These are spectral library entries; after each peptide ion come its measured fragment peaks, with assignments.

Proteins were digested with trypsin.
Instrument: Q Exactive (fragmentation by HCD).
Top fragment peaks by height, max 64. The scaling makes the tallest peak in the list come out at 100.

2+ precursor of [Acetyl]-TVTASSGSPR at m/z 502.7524
1) 70.066,16 P immonium
2) 72.081,96 V immonium
3) 74.061,15 T immonium
4) 84.045,3
5) 84.081,9
6) 86.097,15
7) 96.769,4
8) 96.775,13
9) 110.071,5
10) 129.102,20
11) 145.096,20 internal TA-CO
12) 147.112,9
13) 154.097,5
14) 155.081,15 internal TA-H2O
15) 159.074,3 internal AS
16) 172.107,5
17) 173.091,26 internal TA
18) 173.127,14 internal VT-CO
19) 175.118,23 y1
20) 182.092,10
21) 183.112,11 internal VT-H2O
22) 200.102,13
23) 201.122,14 internal VT
24) 203.138,4
25) 225.122,60 b2-H2O
26) 226.119,3
27) 227.102,3
28) 239.113,19
29) 243.132,13 b2
30) 244.128,4
31) 254.149,4
32) 255.144,11 y2-NH3
33) 260.119,3
34) 264.140,4
35) 272.170,10 y2
36) 301.148,11
37) 326.170,62 b3-H2O
38) 331.195,12
39) 344.184,16
40) 354.174,14
41) 359.200,5 y3
42) 372.185,5
43) 397.206,34 b4-H2O
44) 401.713,4
45) 402.212,22
46) 416.222,27 y4
47) 462.725,3
48) 471.729,3
49) 477.250,4
50) 484.240,19 b5-H2O
51) 492.757,21
52) 518.239,5
53) 554.265,4
54) 572.272,6 y6-H2O
55) 577.327,4
56) 590.286,100 y6
57) 630.775,3
58) 643.313,8 y7-H2O
59) 661.322,73 y7
60) 674.342,4
61) 744.354,3 y8-H2O
62) 762.370,63 y8
63) 801.414,3
64) 803.419,15
Confidence: 99%

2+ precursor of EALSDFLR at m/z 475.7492
1) 70.066,24
2) 72.081,35
3) 74.060,3
4) 84.045,6 E-H2O immonium
5) 84.081,6
6) 86.097,100 L/I immonium
7) 87.055,5
8) 88.040,7 D immonium
9) 96.773,10
10) 102.055,6 a1
11) 110.071,16
12) 112.087,4 R-NH3 immonium
13) 115.086,4
14) 120.080,42 F immonium
15) 129.102,7
16) 136.075,12
17) 143.117,6
18) 147.112,4
19) 155.081,9
20) 158.091,3 y1-NH3
21) 159.091,3
22) 171.112,3
23) 173.091,7 a2
24) 173.128,4
25) 175.086,6
26) 175.118,27 y1
27) 177.102,3
28) 183.076,4 b2-H2O
29) 185.127,4
30) 185.164,15
31) 191.117,3
32) 201.086,5 b2
33) 201.122,5
34) 213.159,6
35) 230.077,6
36) 235.106,30
37) 239.112,4
38) 254.148,6
39) 263.101,14
40) 288.202,11 y2
41) 294.665,8
42) 325.186,6
43) 343.161,4
44) 396.224,8
45) 435.272,7 y3
46) 451.265,5
47) 483.231,5
48) 499.289,3
49) 509.306,4
50) 512.600,3
51) 537.629,3
52) 550.297,8 y4
53) 575.326,4
54) 575.661,4
55) 587.812,4
56) 588.322,12
57) 589.316,3
58) 600.319,9
59) 608.369,4
60) 635.836,6
61) 637.329,22 y5
62) 687.388,5
63) 738.368,3
64) 750.414,5 y6
Confidence: 99%

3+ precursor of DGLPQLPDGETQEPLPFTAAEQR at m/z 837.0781
1) 175.118,10 y1
2) 183.148,14 internal LP-CO
3) 197.127,16
4) 211.143,8 internal LP
5) 217.133,10 internal PF-CO
6) 226.118,18 internal PQ
7) 230.112,7 internal TQ
8) 240.133,13
9) 243.134,5
10) 245.127,6 internal PF
11) 258.144,8 a3
12) 286.138,6 b3
13) 303.176,7 y2
14) 310.211,10
15) 339.202,16 internal LPQ
16) 343.160,7
17) 387.186,6
18) 442.228,6
19) 451.227,8 y8-H2O^2
20) 460.233,39 y8^2
21) 503.255,8 y4
22) 511.250,7 b5
23) 548.246,5
24) 565.300,8 y10^2
25) 574.293,11 y5
26) 584.310,5
27) 596.340,6 a6
28) 624.332,24 b6
29) 628.253,6 internal PDGETQ
30) 642.869,6
31) 643.373,14
32) 661.401,10
33) 662.404,14
34) 675.339,24 y6
35) 696.396,6
36) 697.395,8
37) 737.343,7
38) 739.274,5
39) 757.294,21
40) 778.331,17
41) 822.407,11 y7
42) 827.837,5
43) 854.345,5
44) 870.383,5
45) 919.459,100 y8
46) 943.446,12 y17^2
47) 967.433,9
48) 974.527,20
49) 975.529,48
50) 976.532,52
51) 1032.543,6 y9
52) 1033.417,6
53) 1035.501,6
54) 1088.624,6
55) 1089.620,10
56) 1095.491,14
57) 1129.594,51 y10
58) 1132.486,7
59) 1231.580,5
60) 1258.638,6 y11
61) 1284.733,17
62) 1285.736,39
63) 1305.621,5
64) 1380.622,12 b13
Confidence: 99%

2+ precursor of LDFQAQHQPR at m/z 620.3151
1) 86.097,49 L/I immonium
2) 101.071,14 Q immonium
3) 110.071,12 H immonium
4) 120.081,56 F immonium
5) 129.102,24
6) 130.086,11
7) 136.075,14
8) 145.097,8
9) 147.112,22
10) 165.102,11
11) 171.148,17
12) 173.091,7
13) 175.118,31 y1
14) 199.143,29
15) 201.123,15 a2
16) 204.134,7
17) 210.024,17
18) 229.118,26 b2
19) 261.154,9
20) 272.171,67 y2
21) 276.133,23 internal FQ
22) 298.211,21
23) 305.182,7
24) 373.688,9
25) 376.186,8 b3
26) 393.214,9
27) 400.228,35 y3
28) 423.719,13
29) 424.214,16 y7-NH3^2
30) 432.724,10 y7^2
31) 488.738,15
32) 497.744,7 y8-NH3^2
33) 499.298,30
34) 505.253,10
35) 506.258,100 y8^2
36) 533.732,16
37) 537.288,43 y4
38) 555.260,7 y9-NH3^2
39) 558.289,9
40) 563.771,39 y9^2
41) 567.291,24
42) 575.282,9 b5
43) 576.288,9
44) 602.277,13
45) 603.323,10
46) 610.719,9
47) 611.321,8
48) 611.807,21
49) 612.301,12
50) 663.320,24
51) 665.345,37 y5
52) 708.380,10
53) 736.381,68 y6
54) 787.357,9
55) 788.389,13
56) 840.395,11 b7
57) 845.417,41
58) 864.440,24 y7
59) 944.490,22
60) 968.452,12 b8
61) 978.455,15
62) 979.446,7
63) 1011.515,13 y8
64) 1043.559,8
Confidence: 99%